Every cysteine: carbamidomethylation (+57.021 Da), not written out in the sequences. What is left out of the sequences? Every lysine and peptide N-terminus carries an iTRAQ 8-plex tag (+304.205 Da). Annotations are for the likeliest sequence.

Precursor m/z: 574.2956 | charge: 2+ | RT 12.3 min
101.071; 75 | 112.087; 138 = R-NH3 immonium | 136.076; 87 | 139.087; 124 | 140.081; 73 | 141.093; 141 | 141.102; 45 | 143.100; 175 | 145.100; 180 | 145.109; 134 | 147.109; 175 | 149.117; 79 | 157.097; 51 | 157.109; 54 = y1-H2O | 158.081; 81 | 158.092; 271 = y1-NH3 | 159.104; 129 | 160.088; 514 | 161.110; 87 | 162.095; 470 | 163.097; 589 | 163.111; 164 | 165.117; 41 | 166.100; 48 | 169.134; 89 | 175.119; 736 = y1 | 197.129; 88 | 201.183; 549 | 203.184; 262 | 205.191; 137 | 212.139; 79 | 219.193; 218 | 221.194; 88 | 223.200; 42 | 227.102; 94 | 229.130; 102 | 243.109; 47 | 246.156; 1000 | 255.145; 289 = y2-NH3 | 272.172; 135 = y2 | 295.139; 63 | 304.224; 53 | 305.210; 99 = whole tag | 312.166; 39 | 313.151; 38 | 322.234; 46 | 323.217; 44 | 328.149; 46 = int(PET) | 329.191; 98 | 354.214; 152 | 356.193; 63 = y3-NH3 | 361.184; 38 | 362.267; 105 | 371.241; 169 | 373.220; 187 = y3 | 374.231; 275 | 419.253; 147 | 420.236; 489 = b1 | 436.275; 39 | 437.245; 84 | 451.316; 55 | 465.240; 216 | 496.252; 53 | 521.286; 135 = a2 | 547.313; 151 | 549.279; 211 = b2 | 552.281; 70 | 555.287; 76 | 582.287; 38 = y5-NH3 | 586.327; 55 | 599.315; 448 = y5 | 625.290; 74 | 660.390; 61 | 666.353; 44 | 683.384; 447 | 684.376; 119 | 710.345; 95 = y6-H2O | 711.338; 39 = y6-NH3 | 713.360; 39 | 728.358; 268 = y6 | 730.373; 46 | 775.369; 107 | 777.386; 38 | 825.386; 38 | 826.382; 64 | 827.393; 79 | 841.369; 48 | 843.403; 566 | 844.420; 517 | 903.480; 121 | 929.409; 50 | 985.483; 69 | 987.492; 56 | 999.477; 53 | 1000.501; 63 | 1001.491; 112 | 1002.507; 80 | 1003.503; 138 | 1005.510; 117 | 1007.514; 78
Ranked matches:
#1 DEPETPR (prob. 0.95)
Formula: C41[13C]7H78N13[15N]O18
Calculated monoisotopic mass: 1146.5824 Da
Intensity explained: 24%
Bonds covered: 5 of 6
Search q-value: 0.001
Protein's organism: Homo sapiens
Peptide ends: one end was not made by the enzyme

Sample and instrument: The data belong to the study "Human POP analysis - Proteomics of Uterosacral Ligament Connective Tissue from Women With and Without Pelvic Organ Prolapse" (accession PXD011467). Sample from Homo sapiens. Digestion was done with trypsin. MS used: Q Exactive.